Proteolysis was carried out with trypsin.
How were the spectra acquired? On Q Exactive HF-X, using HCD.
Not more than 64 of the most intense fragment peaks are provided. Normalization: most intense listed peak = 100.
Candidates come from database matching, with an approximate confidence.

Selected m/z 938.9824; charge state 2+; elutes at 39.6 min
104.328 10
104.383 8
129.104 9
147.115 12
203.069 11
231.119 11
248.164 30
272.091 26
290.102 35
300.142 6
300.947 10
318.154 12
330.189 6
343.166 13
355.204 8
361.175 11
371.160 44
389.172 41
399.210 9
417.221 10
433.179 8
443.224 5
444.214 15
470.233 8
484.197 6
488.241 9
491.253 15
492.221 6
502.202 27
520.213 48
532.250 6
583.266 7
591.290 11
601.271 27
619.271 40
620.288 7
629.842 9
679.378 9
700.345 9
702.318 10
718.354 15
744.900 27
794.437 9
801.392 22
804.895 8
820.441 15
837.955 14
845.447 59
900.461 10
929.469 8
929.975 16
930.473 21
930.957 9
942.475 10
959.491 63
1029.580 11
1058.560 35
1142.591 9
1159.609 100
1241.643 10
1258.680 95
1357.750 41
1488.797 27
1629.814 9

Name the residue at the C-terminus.
Lysine (K).

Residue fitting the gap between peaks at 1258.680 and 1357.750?
It works out to 99.070, which fits valine (V) (residue mass 99.068).

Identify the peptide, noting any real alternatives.
SDSVMVVTVNPEKNETK
Assignment confidence: near certain

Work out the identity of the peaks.
129.10: y1-H2O+, 147.12: y1+, 203.07: b2+, 231.12: int VM, 248.16: y2+, 272.09: b3-H2O+, 290.10: b3+, 300.14: int SVM-H2O, 318.15: int SVM, 330.19: int VMV, 355.20: int PEK, 361.18: a4+, 371.16: b4-H2O+, 389.17: b4+, 417.22: int SVMV, 433.18: int DSVM, 491.25: y4+, 492.22: a5+, 502.20: b5-H2O+, 520.21: b5+, 601.27: b6-H2O+, 629.84: y11++, 679.38: y12++, 700.35: b7-H2O+, 718.35: b7+, 744.90: y13++, 794.44: y14++, 801.39: b8-H2O+, 837.96: y15++, 845.45: y7+, 900.46: b9-H2O+, 929.98: precursor-H2O++, 930.47: precursor-NH3++, 959.49: y8+, 1058.56: y9+, 1142.59: y10-NH3+, 1159.61: y10+, 1241.64: y11-NH3+, 1258.68: y11+, 1357.75: y12+, 1488.80: y13+, 1629.81: b15+